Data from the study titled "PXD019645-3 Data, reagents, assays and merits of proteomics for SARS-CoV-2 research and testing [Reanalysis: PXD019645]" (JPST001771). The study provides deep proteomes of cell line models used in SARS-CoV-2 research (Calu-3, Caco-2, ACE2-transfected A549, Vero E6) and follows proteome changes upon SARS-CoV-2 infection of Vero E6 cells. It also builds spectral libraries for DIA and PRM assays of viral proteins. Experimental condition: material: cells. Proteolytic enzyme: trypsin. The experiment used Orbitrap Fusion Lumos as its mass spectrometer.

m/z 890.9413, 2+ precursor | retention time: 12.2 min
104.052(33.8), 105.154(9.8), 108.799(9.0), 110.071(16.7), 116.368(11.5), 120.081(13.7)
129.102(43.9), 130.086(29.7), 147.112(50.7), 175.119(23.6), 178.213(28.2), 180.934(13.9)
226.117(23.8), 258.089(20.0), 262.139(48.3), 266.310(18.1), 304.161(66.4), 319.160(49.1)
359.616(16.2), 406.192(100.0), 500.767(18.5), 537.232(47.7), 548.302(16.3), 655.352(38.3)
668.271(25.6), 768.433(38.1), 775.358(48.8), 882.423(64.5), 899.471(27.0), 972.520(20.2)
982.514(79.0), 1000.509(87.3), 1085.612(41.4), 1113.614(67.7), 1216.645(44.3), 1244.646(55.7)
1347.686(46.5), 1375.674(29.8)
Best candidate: RLQQELMTLMMSGDK
Match confidence: firm
PTMs: none
Chemical formula: C73H129N21O24S3
Theoretical neutral mass: 1779.8681 Da
Explained intensity: 72%
Backbone bonds with an ion: 10 of 14
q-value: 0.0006
Neutral mass: 1779.868 Da
Order taken from the database: R1-E5
Fragment ions: immonium M (104.052), y1-18 (129.102), y1-17 (130.086), y1 (147.112), y2 (262.139), y3 (319.160), y4 (406.192), b8(2+) (500.767), y5 (537.232), b9-18(2+) (548.302), b5 (655.352), y6 (668.271), b6 (768.433), b7 (899.471), b8-18 (982.514), b8 (1000.509), a9 (1085.612), b9 (1113.614), a10 (1216.645), b10 (1244.646), a11 (1347.686), b11 (1375.674)